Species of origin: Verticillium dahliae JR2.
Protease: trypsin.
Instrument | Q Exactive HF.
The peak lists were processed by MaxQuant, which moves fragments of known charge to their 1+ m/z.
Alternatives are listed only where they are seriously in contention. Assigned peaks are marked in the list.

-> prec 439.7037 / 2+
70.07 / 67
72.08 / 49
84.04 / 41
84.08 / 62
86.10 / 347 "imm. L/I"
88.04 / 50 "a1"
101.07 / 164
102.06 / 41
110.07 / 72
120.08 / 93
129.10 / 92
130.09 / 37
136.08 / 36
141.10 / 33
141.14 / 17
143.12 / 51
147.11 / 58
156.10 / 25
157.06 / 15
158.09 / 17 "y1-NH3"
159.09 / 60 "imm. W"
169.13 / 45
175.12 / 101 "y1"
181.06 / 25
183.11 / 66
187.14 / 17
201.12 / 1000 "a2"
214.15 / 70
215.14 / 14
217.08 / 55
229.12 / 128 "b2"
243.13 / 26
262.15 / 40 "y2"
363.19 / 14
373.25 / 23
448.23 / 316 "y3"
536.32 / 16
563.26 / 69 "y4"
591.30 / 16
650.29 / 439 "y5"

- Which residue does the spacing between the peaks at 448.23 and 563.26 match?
  Observed 115.03, residue mass 115.03, matched to aspartate (D).

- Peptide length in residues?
  7 residues long.

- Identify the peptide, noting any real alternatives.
  DLSDWSR, confident